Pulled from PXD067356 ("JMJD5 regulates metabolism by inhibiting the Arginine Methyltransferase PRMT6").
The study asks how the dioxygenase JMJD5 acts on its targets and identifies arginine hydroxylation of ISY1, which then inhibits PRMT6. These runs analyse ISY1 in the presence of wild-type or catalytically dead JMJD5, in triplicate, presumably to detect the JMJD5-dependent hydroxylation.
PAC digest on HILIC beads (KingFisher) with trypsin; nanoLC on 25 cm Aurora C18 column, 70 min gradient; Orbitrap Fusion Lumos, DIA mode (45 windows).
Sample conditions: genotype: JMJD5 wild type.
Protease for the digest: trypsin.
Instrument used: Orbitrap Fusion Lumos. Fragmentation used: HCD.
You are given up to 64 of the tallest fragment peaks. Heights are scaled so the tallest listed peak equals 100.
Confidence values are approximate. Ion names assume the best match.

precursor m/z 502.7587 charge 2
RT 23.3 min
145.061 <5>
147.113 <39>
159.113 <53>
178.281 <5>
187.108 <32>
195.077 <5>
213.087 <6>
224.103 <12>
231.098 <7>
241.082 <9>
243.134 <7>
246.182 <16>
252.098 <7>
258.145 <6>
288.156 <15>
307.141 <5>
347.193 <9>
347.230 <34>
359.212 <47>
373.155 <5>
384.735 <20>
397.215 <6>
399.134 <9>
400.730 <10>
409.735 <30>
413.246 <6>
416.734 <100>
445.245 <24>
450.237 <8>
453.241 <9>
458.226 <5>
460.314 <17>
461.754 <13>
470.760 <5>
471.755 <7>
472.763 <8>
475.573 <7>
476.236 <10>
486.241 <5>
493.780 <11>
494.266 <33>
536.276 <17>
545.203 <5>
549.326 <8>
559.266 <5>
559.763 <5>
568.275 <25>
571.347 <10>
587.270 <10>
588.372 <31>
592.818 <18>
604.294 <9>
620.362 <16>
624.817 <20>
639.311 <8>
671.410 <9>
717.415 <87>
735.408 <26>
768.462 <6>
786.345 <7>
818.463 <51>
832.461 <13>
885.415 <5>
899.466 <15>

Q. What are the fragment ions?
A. y1 (147.11); y2 (246.18); y3 (347.23); y4 (460.31); y5 (588.37); y6 (735.41); y7 (832.46); y7²⁺ (416.73); y8²⁺ (445.25); b5 (545.20); y5-NH3 (571.35); y6-CH4SO (671.41); y7-CH4SO (768.46); y7-CH4SO²⁺ (384.74); y8-CH4SO²⁺ (413.25); b3-H2O (252.10); b4-H2O (399.13); a2 (145.06); precursor-CH4SO²⁺ (470.76); internal-PM[Oxidation]Q (373.16); internal-PM[Oxidation]QI (486.24)

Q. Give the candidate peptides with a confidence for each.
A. DGPM[Oxidation]QITVK - confident

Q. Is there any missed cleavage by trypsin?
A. Zero.

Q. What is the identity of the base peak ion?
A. m/z 416.734, ion y7²⁺, the last 7 residues (PMQITVK), charge 2+.